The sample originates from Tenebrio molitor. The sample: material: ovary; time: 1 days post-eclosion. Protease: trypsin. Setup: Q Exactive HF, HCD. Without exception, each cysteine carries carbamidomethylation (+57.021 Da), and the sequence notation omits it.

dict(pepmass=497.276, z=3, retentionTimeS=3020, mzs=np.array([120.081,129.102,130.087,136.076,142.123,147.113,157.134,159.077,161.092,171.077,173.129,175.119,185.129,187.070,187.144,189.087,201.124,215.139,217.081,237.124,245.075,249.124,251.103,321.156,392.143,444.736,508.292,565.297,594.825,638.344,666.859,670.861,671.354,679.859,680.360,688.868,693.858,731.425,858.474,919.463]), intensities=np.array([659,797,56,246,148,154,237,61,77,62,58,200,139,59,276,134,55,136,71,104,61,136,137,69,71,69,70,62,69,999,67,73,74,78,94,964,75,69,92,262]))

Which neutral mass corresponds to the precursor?
Subtract 1.00728 from the m/z and multiply the result by 3: 1488.806 Da.

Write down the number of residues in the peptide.
Residue count: 13.

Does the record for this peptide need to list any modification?
None.

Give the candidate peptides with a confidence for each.
ITSLRPENAGIYR
Chance of being right: 99%

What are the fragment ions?
ion	m/z
imm. Y	136.076
int(TS-CO)	161.092
int(TS-H2O)	171.077
int(SL-CO)	173.129
y1	175.119
a2	187.144
int(TS)	189.087
int(SL)	201.124
b2	215.139
y2-NH3	321.156
y4	508.292
y10²⁺	594.825
y11²⁺	638.344
y12-H2O²⁺	679.859
y12-NH3²⁺	680.360
y12²⁺	688.868
y8	919.463

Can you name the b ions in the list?
b2.

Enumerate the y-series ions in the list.
y1, y4, y8, y10, y11 and y12.